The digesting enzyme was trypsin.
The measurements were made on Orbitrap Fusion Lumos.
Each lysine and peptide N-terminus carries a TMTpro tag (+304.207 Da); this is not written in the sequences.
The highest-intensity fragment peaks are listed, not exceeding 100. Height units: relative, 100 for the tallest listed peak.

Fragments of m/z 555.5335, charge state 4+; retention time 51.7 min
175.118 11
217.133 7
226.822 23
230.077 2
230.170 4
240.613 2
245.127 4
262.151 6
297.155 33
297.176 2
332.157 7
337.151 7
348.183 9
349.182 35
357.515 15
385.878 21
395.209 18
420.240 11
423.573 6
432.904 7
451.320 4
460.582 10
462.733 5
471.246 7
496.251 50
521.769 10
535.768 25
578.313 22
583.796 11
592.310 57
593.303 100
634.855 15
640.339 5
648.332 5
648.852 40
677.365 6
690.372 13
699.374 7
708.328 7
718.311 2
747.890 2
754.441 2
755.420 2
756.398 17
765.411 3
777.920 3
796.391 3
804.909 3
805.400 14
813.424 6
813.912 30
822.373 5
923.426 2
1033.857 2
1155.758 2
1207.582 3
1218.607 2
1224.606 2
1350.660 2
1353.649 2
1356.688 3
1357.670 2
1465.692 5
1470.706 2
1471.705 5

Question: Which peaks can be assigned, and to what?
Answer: y1 (175.118) | y2 (262.151) | y3 (349.182) | y4 (496.251) | y5 (593.303) | y5^2 (297.155) | y6 (708.328) | y7 (822.373) | y8 (923.426) | b1 (420.240) | b3 (648.332) | b5^2 (471.246) | b6^2 (535.768) | b6^3 (357.515) | b7^2 (592.310) | b7^3 (395.209) | b8^2 (648.852) | b8^3 (432.904) | b9^2 (699.374) | b10^2 (756.398) | b11^2 (813.912) | y2-NH3 (245.127) | y3-NH3 (332.157) | b5-NH3^2 (462.733) | b7-NH3^2 (583.796) | b8-NH3^2 (640.339) | b9-H2O^2 (690.372) | b10-NH3^2 (747.890) | b11-H2O^2 (804.909) | b11-NH3^2 (805.400) | ND internal (230.077)

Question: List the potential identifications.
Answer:
1) DNNHRELLTNDPFSSR - 99%